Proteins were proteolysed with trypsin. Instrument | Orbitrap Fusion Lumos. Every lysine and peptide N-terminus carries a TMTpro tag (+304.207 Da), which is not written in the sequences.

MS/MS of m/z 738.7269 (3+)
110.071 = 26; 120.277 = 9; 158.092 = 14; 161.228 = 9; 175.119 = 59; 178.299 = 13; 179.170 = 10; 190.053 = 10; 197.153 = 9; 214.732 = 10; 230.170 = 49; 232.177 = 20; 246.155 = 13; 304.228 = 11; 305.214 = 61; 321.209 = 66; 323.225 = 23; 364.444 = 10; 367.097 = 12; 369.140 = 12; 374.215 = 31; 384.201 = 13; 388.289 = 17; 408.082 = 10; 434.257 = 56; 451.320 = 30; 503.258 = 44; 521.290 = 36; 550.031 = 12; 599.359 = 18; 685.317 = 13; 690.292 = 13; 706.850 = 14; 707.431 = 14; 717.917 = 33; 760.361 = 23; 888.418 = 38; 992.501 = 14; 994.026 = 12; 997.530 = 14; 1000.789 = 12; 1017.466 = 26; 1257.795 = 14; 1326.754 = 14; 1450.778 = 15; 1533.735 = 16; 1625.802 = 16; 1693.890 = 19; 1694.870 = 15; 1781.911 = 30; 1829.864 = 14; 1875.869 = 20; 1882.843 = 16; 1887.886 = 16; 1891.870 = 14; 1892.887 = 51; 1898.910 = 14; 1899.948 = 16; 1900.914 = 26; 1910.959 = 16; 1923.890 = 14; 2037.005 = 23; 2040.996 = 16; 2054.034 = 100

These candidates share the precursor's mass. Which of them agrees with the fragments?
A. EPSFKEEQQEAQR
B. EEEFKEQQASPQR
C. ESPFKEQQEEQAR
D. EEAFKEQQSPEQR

Candidate C, ESPFKEQQEEQAR. Matched b and y ions stand at 8 for A, 2 for B, 12 for C and 2 for D.

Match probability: 99%
Peak labels: y(1)-NH3 (158.092), y(1) (175.119), y(2) (246.155), intact tag (305.214), y(3) (374.215), b(1) (434.257), y(4) (503.258), b(2) (521.290), b(5)++ (599.359), y(6) (760.361), y(7) (888.418), y(8) (1017.466), b(6) (1326.754), y(11) (1693.890)